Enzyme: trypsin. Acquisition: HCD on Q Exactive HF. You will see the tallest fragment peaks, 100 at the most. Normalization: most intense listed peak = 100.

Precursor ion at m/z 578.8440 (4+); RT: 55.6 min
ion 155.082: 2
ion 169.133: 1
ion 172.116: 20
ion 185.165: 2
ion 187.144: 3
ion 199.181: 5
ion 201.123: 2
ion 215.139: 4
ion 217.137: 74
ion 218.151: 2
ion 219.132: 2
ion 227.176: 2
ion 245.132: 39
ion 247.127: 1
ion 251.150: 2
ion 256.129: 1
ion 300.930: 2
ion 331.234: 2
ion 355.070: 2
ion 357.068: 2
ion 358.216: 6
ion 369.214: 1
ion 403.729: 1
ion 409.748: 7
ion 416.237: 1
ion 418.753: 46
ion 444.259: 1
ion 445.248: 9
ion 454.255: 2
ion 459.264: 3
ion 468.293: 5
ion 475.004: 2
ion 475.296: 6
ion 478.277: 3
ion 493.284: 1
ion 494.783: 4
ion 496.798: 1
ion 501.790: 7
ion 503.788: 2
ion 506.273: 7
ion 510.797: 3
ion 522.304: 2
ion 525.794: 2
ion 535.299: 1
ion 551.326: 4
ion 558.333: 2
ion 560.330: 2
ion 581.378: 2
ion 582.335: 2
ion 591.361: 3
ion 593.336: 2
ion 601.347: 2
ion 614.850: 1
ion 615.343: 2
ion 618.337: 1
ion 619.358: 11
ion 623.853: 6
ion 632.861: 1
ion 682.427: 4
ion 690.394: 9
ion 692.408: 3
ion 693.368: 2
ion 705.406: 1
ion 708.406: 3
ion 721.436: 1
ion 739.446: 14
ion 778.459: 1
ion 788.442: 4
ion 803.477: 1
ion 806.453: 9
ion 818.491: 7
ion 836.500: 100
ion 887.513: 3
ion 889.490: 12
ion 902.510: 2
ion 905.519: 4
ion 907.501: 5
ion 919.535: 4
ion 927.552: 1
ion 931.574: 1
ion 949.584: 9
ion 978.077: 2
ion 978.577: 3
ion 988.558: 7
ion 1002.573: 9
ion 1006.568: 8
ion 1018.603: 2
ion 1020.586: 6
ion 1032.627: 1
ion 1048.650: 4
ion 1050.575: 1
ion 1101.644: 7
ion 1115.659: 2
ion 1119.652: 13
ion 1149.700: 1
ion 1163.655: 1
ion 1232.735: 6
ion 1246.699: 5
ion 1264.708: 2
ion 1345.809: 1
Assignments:
m/z 155.082: internal PG
m/z 187.144: internal IT-CO
m/z 199.181: internal LI-CO
m/z 201.123: y2-NH3
m/z 215.139: internal IT
m/z 217.137: a2
m/z 218.151: y2
m/z 227.176: internal LI
m/z 245.132: b2
m/z 251.150: internal LH
m/z 256.129: internal PGT
m/z 331.234: y3
m/z 358.216: b3
m/z 369.214: internal LPGT
m/z 409.748: y8-H2O²⁺
m/z 418.753: y8²⁺
m/z 459.264: b4
m/z 468.293: y4
m/z 475.296: y9²⁺
m/z 506.273: internal PGTLH
m/z 525.794: b10²⁺
m/z 581.378: y5
m/z 582.335: b11²⁺
m/z 619.358: internal PGTLHL
m/z 623.853: b12-H2O²⁺
m/z 632.861: b12²⁺
m/z 682.427: y6
m/z 721.436: y7-H2O
m/z 739.446: y7
m/z 778.459: b15-H2O²⁺
m/z 818.491: y8-H2O
m/z 836.500: y8
m/z 927.552: y18²⁺
m/z 931.574: y9-H2O
m/z 949.584: y9
m/z 978.077: y19²⁺
m/z 978.577: y19²⁺ 13C
m/z 1048.650: y10
m/z 1050.575: b10
m/z 1149.700: y11
m/z 1163.655: b11
m/z 1246.699: b12-H2O
m/z 1264.708: b12
Call: MLITGIAHVNLTVLPGTLHLAK (confidence 99%)
Chemical formula: C106H182N28O27S | Monoisotopic mass: 2311.3450 Da | Precursor mass error: +0.8 ppm | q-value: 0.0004 | Measured neutral mass: 2311.347 Da